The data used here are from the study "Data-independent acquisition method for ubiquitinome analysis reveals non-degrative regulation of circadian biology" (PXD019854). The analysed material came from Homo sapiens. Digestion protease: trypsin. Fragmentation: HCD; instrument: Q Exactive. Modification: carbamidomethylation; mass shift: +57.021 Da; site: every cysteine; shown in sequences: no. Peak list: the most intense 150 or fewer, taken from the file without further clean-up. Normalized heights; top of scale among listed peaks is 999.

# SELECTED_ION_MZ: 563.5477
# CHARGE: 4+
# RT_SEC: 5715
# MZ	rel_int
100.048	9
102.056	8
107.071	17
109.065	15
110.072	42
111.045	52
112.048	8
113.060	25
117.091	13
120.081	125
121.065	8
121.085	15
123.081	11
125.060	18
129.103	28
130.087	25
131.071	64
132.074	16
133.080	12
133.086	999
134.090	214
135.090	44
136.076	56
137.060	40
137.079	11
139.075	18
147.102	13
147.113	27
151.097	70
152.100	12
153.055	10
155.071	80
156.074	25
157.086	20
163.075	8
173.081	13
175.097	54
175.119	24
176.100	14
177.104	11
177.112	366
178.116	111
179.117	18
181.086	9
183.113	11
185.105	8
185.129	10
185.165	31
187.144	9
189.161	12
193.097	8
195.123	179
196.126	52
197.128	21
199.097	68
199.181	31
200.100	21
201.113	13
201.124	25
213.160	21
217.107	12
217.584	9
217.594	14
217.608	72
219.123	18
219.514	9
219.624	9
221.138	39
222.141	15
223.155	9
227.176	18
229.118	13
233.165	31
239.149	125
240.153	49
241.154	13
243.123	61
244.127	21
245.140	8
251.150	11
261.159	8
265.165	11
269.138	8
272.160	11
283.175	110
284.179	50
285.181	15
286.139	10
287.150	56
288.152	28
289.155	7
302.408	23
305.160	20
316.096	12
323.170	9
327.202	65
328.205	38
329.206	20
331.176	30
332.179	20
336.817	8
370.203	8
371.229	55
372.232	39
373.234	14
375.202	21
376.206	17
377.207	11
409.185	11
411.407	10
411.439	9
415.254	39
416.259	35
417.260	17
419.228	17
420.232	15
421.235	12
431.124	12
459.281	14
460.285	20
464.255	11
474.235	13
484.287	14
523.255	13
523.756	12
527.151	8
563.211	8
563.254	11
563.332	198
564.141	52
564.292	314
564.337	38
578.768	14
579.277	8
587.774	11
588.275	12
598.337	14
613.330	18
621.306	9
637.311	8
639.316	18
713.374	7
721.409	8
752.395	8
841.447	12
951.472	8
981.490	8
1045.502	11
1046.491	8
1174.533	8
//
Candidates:
- IGYFSALILVEGM[Oxidation]DIESLHK [0.90]
Chemical formula: C103H163N23O31S | Error: +0.5 ppm | Intensity explained: 9% | Organism: Homo sapiens | Precursor neutral mass: 2250.162 Da | Residues whose order the peaks leave open: G2-A6, G12-M13, D14-I15, S17-H19
Peak identities:
m/z 102.056: imm. E
m/z 110.072: imm. H
m/z 120.081: imm. F
m/z 121.085: imm. F M+1
m/z 129.103: y1-H2O
m/z 130.087: y1-NH3
m/z 136.076: imm. Y
m/z 137.079: imm. Y M+1
m/z 147.113: y1
m/z 484.287: y4
m/z 523.255: y9++
m/z 523.756: y9++ M+1
m/z 578.768: y10-H2O++
m/z 587.774: y10++
m/z 588.275: y10++ M+1
m/z 613.330: y5
m/z 621.306: b6-H2O
m/z 637.311: y11++
m/z 639.316: b6
m/z 713.374: y19+++
m/z 752.395: b7
m/z 841.447: y7
m/z 1045.502: y9
m/z 1174.533: y10